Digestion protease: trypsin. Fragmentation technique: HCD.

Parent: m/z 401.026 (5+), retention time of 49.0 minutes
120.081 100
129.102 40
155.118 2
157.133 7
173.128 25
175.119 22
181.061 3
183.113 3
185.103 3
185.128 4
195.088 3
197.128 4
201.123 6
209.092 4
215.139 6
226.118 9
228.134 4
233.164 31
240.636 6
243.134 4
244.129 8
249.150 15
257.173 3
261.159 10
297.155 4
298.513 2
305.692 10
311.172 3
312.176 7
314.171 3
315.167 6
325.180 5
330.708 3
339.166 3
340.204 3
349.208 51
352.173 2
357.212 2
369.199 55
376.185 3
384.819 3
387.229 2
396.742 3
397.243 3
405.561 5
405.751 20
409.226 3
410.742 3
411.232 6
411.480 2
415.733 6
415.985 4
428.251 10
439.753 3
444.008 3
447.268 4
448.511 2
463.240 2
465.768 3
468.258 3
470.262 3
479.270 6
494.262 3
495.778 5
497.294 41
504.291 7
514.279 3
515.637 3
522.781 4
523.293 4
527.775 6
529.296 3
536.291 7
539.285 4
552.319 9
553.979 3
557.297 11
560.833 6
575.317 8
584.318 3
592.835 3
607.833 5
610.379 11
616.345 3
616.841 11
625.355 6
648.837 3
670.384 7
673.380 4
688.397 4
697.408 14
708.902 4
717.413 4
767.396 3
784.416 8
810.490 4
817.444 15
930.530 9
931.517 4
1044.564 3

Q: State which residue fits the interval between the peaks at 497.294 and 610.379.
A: The gap comes to 113.085. The residue that fits is leucine or isoleucine (L/I), residue mass 113.084.

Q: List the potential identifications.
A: {"FLDKALELNM(ox)LSLKGHR": "99%"}

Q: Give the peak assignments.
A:
m/z 120.08: immonium F
m/z 157.13: AL-CO internal
m/z 173.13: LS-CO internal
m/z 175.12: y1
m/z 183.11: LS-H2O internal
m/z 185.10: y3++
m/z 185.13: AL internal
m/z 195.09: GH internal
m/z 201.12: LS internal
m/z 215.14: LE-CO internal
m/z 228.13: LN internal
m/z 233.16: a2
m/z 240.64: y4-NH3++
m/z 243.13: LE internal
m/z 244.13: b4-NH3++
m/z 249.15: y4++
m/z 261.16: b2
m/z 305.69: y5++
m/z 312.18: y2
m/z 314.17: ALE internal
m/z 315.17: DKA internal
m/z 340.20: y6-H2O++
m/z 349.21: y6++
m/z 352.17: y3-NH3
m/z 357.21: LDK internal
m/z 369.20: y3
m/z 376.19: b3
m/z 396.74: y7-H2O++
m/z 397.24: y7-H2O++ isotope
m/z 405.75: y7++
m/z 409.23: b7++
m/z 428.25: LDKA internal
m/z 447.27: y8-CH4SO++
m/z 465.77: b8++
m/z 470.26: y8-H2O++
m/z 479.27: y8++
m/z 497.29: y4
m/z 504.29: y9-CH4SO++
m/z 514.28: b9-NH3++
m/z 527.78: y9-NH3++
m/z 536.29: y9++
m/z 560.83: y10-CH4SO++
m/z 575.32: b5
m/z 584.32: y10-NH3++
m/z 592.84: y10++
m/z 610.38: y5
m/z 648.84: y11-NH3++
m/z 670.38: b6-H2O
m/z 688.40: b6
m/z 697.41: y6
m/z 810.49: y7
m/z 817.44: b7
m/z 930.53: b8
m/z 1044.56: b9

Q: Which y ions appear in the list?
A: y1, y2, y3, y4, y5, y6, y7, y8, y9 and y10.

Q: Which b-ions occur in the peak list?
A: b2, b3, b5, b6, b7, b8 and b9.

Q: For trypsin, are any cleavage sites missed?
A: n = 2; after K4 and K14.

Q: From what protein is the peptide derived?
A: Phosphoserine aminotransferase (PSAT1, Q9Y617), residues 320 to 336.